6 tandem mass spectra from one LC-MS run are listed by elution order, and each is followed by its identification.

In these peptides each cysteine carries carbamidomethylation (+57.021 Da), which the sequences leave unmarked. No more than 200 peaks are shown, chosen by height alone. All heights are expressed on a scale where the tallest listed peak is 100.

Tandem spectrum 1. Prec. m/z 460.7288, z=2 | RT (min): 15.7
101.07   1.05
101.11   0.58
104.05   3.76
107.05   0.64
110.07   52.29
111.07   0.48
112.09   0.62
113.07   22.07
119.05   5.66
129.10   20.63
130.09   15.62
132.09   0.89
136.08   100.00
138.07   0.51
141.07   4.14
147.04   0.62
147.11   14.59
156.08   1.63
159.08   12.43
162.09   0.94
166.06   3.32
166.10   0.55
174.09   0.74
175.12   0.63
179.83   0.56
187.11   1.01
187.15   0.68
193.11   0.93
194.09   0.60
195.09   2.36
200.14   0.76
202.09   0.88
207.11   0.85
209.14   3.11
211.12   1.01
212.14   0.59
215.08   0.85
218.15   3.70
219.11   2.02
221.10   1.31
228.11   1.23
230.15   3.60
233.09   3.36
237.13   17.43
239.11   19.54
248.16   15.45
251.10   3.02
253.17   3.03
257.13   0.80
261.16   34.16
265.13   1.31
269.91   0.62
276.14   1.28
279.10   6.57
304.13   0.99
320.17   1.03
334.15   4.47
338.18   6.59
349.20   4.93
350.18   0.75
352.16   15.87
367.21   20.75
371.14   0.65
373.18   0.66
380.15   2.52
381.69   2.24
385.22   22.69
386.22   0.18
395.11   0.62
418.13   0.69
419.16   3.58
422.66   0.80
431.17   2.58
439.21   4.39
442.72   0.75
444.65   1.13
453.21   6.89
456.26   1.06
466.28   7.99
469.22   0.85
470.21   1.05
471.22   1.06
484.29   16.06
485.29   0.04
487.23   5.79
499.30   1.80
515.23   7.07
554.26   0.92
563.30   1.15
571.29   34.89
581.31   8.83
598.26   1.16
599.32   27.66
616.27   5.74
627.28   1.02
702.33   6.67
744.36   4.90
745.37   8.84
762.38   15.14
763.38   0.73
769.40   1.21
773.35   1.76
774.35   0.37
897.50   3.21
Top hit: GTYDVHTK [very strong, 99%]
Elemental formula: C40H61N11O14 | Cleavages seen: 6 of 7 | Source protein: Acetate kinase (ackA, A0AA87TG05) | Stretches of unproven order: G1-T2
Fragment matches: immonium K = 101.11, immonium H = 110.07, y1-H2O = 129.10, y1-NH3 = 130.09, immonium Y = 136.08, b2-H2O = 141.07, y1 = 147.11, b2 = 159.08, int(HT-CO) = 211.12, int(HT-H2O) = 221.10, y2-H2O = 230.15, int(HT) = 239.11, y2 = 248.16, int(YD-CO) = 251.10, int(YD) = 279.10, b3-H2O = 304.13, int(VHT-H2O) = 320.17, int(VHT) = 338.18, int(DVH) = 352.16, y3-H2O = 367.21, y6-NH3 2+ = 373.18, y6 2+ = 381.69, y3 = 385.22, y3 M+1 = 386.22, b4-H2O = 419.16, int(DVHT) = 453.21, y4-H2O = 466.28, y4 = 484.29, y4 M+1 = 485.29, y5-H2O = 581.31, y5 = 599.32, y6-H2O = 744.36, y6 = 762.38, y6 M+1 = 763.38

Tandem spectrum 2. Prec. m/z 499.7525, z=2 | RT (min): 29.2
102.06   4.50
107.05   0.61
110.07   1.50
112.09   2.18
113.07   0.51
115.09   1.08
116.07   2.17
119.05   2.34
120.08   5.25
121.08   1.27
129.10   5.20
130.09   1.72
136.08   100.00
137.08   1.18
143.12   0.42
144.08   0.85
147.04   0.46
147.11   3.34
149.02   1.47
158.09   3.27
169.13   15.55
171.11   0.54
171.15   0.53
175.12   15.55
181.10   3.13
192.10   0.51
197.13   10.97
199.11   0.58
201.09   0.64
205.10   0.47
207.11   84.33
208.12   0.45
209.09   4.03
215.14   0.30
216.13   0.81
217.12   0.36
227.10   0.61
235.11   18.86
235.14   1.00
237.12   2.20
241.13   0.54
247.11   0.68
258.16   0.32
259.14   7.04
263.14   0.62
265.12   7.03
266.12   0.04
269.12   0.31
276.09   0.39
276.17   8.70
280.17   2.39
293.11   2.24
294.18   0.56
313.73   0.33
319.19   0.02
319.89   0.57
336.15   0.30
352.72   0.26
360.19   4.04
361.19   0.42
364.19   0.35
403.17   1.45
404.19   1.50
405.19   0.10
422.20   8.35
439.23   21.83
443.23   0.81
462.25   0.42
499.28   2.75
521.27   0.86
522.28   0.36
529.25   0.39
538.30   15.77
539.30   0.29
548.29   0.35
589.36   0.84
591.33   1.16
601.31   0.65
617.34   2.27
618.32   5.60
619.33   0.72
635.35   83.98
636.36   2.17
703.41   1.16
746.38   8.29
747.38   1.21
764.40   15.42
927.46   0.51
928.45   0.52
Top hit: AYEPVYTR [very strong, 99%]
Elemental formula: C46H67N11O14 | Cleavages seen: 7 of 7 | Source protein: BIG2 domain-containing protein (HMPREF9195_00010, A0AA87TFW0) | Stretches of unproven order: none
Fragment matches: immonium E = 102.06, immonium R-NH3 = 112.09, immonium Y = 136.08, immonium Y M+1 = 137.08, y1-NH3 = 158.09, int(PV-CO) = 169.13, y1 = 175.12, int(PV) = 197.13, int(EP-CO) = 199.11, a2 = 207.11, a2 M+1 = 208.12, int(EP-H2O) = 209.09, int(EP) = 227.10, b2 = 235.11, int(VY-CO) = 235.14, int(YT-CO) = 237.12, int(YT-H2O) = 247.11, y2-H2O = 258.16, y2-NH3 = 259.14, int(VY) = 263.14, int(YT) = 265.12, int(YT) M+1 = 266.12, y2 = 276.17, int(YE) = 293.11, a3 = 336.15, int(PVY) = 360.19, int(PVY) M+1 = 361.19, int(VYT) = 364.19, y3-NH3 = 422.20, y3 = 439.23, y4-NH3 = 521.27, y4-NH3 M+1 = 522.28, y4 = 538.30, y4 M+1 = 539.30, y5-H2O = 617.34, y5-NH3 = 618.32, y5-NH3 M+1 = 619.33, y5 = 635.35, y5 M+1 = 636.36, y6-H2O = 746.38, y6-H2O M+1 = 747.38, y6 = 764.40, y7 = 927.46

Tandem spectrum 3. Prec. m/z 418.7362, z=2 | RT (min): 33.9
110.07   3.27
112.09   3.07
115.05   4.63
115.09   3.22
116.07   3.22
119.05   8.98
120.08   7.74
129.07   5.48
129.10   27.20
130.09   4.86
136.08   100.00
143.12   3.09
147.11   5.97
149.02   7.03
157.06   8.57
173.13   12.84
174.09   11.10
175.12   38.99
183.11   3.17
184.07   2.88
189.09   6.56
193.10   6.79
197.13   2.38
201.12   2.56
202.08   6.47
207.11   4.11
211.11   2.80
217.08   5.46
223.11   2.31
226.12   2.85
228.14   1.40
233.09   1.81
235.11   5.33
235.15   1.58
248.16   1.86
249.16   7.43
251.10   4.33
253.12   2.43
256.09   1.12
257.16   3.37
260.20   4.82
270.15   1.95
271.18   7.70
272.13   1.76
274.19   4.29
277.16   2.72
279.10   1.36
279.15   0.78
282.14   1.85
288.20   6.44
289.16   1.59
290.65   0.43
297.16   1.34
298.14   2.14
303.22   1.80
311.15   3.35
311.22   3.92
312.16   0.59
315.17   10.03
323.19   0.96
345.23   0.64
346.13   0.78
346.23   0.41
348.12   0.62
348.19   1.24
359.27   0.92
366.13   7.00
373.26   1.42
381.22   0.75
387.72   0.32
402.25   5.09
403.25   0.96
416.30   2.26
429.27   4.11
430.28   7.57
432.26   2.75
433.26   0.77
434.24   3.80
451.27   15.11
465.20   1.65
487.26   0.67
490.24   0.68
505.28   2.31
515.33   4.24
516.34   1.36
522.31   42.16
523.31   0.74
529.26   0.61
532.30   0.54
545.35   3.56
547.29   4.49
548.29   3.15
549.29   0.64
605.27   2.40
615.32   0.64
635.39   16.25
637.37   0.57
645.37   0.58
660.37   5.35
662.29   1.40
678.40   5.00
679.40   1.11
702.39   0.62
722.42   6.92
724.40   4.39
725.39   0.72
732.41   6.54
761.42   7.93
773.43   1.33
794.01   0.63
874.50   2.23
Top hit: NSLAYLR [very strong, 99%]
Elemental formula: C37H61N11O11 | Cleavages seen: 6 of 6 | Source protein: Polysaccharide biosynthesis protein CapD-like domain-containing protein (HMPREF9195_01927, A0AA87NP98) | Stretches of unproven order: none
Fragment matches: immonium R-NH3 = 112.09, immonium Y = 136.08, int(SL-CO) = 173.13, a2 = 174.09, y1 = 175.12, int(SL-H2O) = 183.11, b2-H2O = 184.07, int(SL) = 201.12, b2 = 202.08, int(AY-CO) = 207.11, int(AY) = 235.11, int(YL-CO) = 249.16, y2-NH3 = 271.18, int(YL) = 277.16, y2 = 288.20, b3-H2O = 297.16, b3-NH3 = 298.14, b3 = 315.17, int(LAY) = 348.19, y3-H2O = 433.26, y3-NH3 = 434.24, y3 = 451.27, y4-NH3 = 505.28, y4 = 522.31, y4 M+1 = 523.31, y5 = 635.39, y6 = 722.42
Probable second peptide in the scan: YSELTDELKR (3+), giving b2 = 251.10, y2 = 303.22, y3 = 416.30, y4 = 545.35, y5 = 660.37, y6 = 761.42, y7 = 874.50

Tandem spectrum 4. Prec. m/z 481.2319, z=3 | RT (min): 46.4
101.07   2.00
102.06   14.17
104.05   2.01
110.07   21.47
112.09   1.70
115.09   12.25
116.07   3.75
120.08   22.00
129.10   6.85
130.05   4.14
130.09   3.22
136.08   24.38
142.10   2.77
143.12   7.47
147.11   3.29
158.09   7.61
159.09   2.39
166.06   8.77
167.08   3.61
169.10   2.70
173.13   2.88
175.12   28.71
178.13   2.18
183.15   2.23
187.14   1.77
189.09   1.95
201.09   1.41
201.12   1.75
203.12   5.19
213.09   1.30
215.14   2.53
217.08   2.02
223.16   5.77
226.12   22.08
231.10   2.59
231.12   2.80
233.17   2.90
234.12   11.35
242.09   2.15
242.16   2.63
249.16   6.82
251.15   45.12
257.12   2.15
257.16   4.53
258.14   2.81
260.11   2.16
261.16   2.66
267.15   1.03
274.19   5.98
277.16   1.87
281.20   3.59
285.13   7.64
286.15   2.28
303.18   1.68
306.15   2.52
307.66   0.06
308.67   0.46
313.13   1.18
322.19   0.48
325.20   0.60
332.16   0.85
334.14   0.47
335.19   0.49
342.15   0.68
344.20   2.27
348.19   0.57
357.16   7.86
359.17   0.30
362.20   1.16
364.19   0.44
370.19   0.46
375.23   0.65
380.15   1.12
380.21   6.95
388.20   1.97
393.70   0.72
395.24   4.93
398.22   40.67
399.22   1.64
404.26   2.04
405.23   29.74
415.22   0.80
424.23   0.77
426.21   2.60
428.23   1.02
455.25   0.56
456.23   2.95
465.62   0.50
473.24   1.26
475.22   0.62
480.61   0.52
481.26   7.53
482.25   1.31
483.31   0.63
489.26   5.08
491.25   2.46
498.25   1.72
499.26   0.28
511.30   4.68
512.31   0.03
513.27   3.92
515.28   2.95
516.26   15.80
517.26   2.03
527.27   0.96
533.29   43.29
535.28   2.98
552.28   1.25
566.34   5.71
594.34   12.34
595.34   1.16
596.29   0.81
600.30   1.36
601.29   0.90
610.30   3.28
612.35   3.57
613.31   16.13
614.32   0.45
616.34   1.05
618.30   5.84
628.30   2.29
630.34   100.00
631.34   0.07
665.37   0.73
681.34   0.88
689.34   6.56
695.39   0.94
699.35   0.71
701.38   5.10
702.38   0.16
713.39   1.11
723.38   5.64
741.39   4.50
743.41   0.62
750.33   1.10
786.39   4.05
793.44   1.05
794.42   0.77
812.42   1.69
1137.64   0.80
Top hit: YISEYPAEWQR [strong, 90%]
Elemental formula: C67H92N16O20 | Cleavages seen: 8 of 10 | Source protein: RelA/SpoT family protein (HMPREF9195_01910, A0AA87NL38) | Stretches of unproven order: Y1-I2, E4-Y5
Fragment matches: immonium Q = 101.07, immonium E = 102.06, immonium R-NH3 = 112.09, immonium Y = 136.08, y1-NH3 = 158.09, immonium W = 159.09, y1 = 175.12, a2 = 249.16, b2 = 277.16, y2 = 303.18, b3 = 364.19, y6 2+ = 393.70, y3 = 489.26, y4 = 618.30, y5 = 689.34, y6 = 786.39
Probable second peptide in the scan: LHFLTEAPQMVR (3+), giving b2 = 251.15, y2 = 274.19, b3 = 398.22, y3 = 405.23, b4 = 511.30, y4 = 533.29, y5 = 630.34, y6 = 701.38

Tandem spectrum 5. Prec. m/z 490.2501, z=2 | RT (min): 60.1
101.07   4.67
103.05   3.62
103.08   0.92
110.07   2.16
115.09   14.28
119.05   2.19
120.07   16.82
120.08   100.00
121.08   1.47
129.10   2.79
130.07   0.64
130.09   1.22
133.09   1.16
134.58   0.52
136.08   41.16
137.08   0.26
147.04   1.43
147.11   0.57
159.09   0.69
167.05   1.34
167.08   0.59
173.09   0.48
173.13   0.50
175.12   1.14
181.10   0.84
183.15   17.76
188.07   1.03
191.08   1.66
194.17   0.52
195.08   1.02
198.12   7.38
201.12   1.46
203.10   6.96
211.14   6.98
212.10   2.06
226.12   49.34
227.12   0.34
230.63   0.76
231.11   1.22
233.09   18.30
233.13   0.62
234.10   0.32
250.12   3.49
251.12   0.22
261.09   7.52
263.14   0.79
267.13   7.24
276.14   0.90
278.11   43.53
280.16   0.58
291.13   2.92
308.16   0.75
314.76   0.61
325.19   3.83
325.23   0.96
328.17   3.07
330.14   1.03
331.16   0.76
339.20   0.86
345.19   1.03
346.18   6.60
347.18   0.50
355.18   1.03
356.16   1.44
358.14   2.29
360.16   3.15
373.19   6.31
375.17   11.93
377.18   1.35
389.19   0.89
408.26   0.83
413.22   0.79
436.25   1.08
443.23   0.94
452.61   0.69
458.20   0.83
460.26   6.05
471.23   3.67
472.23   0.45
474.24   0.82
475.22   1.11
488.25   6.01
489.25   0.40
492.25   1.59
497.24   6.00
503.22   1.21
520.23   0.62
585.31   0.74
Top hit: YNPLPQFT [very strong, 99%]
Elemental formula: C47H66N10O13 | Cleavages seen: 6 of 7 | Source protein: Probable queuosine precursor transporter (HMPREF9195_00878, A0AA87NTU5) | Stretches of unproven order: Y1-N2
Fragment matches: immonium Q = 101.07, y1 = 120.07, immonium F = 120.08, immonium F M+1 = 121.08, immonium Y = 136.08, immonium Y M+1 = 137.08, int(PL-CO) = 183.15, int(PQ-CO) = 198.12, int(PL) = 211.14, int(NP) = 212.10, int(PQ) = 226.12, int(PQ) M+1 = 227.12, a2 = 250.12, a2 M+1 = 251.12, b2-NH3 = 261.09, y2 = 267.13, int(QF) = 276.14, b2 = 278.11, int(NPL) = 325.19, int(LPQ) = 339.20, b3-NH3 = 358.14, int(PQF) = 373.19, b3 = 375.17, y3-H2O = 377.18, int(PLPQ) = 436.25, a4 = 460.26, b4-NH3 = 471.23, b4-NH3 M+1 = 472.23, y4-H2O = 474.24, y4-NH3 = 475.22, b4 = 488.25, b4 M+1 = 489.25, y4 = 492.25, b5 = 585.31

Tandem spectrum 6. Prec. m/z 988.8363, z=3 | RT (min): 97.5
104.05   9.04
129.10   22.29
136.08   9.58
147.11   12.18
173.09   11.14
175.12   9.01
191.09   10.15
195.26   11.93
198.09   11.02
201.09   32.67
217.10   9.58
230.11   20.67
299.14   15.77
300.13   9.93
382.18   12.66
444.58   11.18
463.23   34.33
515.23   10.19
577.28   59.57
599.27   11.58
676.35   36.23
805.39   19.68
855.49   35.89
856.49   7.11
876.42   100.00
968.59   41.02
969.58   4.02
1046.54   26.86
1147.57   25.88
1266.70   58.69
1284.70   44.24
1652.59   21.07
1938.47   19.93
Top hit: KLANLSEVITQSMAEMATGIAEVNNAMK [strong, 90%]
Elemental formula: C124H214N34O43S3 | Cleavages seen: 11 of 27 | Source protein: Methyl-accepting transducer domain-containing protein (HMPREF9195_01972, A0AA87NPC6) | Stretches of unproven order: K1-V8, T10-S12, M13-A17, G19-I20, N25-M27
Fragment matches: immonium M = 104.05, y1-H2O = 129.10, y1 = 147.11, int(AT) = 173.09, int(AE) = 201.09, int(TQ) = 230.11, int(NNA) = 300.13, y4 = 463.23, y5 = 577.28, y6 = 676.35, y7 = 805.39, b8 = 855.49, b8 M+1 = 856.49, y8 = 876.42, b9 = 968.59, b9 M+1 = 969.58, y10 = 1046.54, y11 = 1147.57, b12-H2O = 1266.70, b12 = 1284.70

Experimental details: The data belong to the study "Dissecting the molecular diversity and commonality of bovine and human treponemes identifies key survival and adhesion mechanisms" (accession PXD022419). Experimental condition: material: cell pellet. enzyme=trypsin. The mass spectrometer used for acquisition was Q Exactive.